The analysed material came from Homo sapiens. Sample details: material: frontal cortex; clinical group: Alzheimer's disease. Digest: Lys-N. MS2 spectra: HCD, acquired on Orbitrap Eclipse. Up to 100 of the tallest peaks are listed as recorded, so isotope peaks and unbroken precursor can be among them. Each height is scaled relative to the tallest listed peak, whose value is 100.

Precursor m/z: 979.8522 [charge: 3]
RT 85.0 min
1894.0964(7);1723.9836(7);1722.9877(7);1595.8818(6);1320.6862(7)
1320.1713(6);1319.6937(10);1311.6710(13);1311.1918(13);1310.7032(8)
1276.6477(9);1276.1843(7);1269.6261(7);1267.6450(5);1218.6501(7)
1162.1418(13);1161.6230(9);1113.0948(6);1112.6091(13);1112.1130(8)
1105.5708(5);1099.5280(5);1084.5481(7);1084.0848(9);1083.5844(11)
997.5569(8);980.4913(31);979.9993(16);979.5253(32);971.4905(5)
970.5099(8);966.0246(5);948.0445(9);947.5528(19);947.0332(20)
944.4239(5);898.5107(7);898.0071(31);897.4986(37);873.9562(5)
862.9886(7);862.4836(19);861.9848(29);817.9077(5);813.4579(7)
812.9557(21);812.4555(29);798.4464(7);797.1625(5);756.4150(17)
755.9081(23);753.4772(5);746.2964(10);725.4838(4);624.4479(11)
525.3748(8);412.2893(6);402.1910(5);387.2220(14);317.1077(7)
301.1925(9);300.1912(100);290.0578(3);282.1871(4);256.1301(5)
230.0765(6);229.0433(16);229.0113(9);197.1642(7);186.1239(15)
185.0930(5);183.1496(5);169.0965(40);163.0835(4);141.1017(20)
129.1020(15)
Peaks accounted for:
300.1912 y3 +PAL
387.2220 y4 +S
944.4239 y10
1320.1713 y26(2+)
412.2893 b3 +K(cam)LI
525.3748 b4 +I
624.4479 b5 +V
753.4772 b6 +E
755.9081 b13(2+)
812.4555 b14(2+) +I
1722.9877 b15 +V
861.9848 b15(2+)
897.4986 b16(2+) +A
947.0332 b17(2+) +V
997.5569 b18(2+) +T
1083.5844 b20(2+) +GD
1112.1130 b21(2+) +G
1161.6230 b22(2+) +V
1218.6501 b23(2+) +N
1276.1843 b24(2+) +D
1319.6937 b25(2+) +S
1311.6710 y26-NH3(2+)
141.1017 b2-H2O(2+)
1267.6450 b24-NH3(2+)
1310.7032 b25-H2O(2+)
725.4838 a6
169.0965 int PA
185.0930 int SP
230.0765 int ND
256.1301 int SPA
317.1077 int NDS
301.1925 y3 M+1
756.4150 b13(2+) M+1
812.9557 b14(2+) M+1
813.4579 b14(2+) M+2
862.4836 b15(2+) M+1
862.9886 b15(2+) M+2
898.0071 b16(2+) M+1
898.5107 b16(2+) M+2
1084.0848 b20(2+) M+1
1112.6091 b21(2+) M+1
1723.9836 b15 M+1
Peptide matches:
- K(cam)LIIVEGC(cam)QRQGAIVAVTGDGVNDSPAL (low, 50%)
- (cam)-KLIIVEGC(cam)QRQGAIVAVTGDGVNDSPAL (very low, 35%)
- something else (very low, 15%)
Positional isomers that this scan does not fully resolve.
Measured neutral mass: 2936.535 Da